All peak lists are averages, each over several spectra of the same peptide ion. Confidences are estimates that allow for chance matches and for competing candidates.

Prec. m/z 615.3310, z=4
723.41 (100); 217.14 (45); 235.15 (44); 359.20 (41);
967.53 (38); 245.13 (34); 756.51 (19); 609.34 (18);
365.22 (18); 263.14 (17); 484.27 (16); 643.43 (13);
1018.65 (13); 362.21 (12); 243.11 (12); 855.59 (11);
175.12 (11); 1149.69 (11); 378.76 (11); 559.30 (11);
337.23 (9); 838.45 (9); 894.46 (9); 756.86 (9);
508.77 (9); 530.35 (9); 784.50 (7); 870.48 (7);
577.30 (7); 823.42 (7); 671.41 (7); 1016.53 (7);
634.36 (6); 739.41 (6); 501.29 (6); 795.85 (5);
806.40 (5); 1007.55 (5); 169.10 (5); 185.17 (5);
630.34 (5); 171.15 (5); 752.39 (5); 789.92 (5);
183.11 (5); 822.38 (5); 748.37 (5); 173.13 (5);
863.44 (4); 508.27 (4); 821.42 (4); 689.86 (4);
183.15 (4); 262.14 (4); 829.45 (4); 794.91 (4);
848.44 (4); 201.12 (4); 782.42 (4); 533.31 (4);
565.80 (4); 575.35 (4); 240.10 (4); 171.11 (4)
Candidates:
1. GGQVTYHGPGQQVMYVLLNLKR: 90%
Modifications: none | Formula: C110H176N32O30S | Theoretical neutral mass: 2457.2951 Da | Share of listed intensity explained: 16% | Bonds covered: 8 of 21 | Protein match: Octanoyltransferase (lipB, P60720) | Location: 72-93 | Taxon: Escherichia coli | Order not shown by the fragments: G1-Q3, V4-V13, N19-K21
Peaks accounted for: 175.12 -> y1 +R, 530.35 -> y4 +NLK, 643.43 -> y5 +L, 756.51 -> y6 +L, 378.76 -> y6(2+), 855.59 -> y7 +V, 1018.65 -> y8 +Y, 1149.69 -> y9 +M, 575.35 -> y9(2+), 739.41 -> y19(3+), 243.11 -> b3 +GGQ

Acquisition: Derived from Escherichia coli. Fragmentation type: HCD.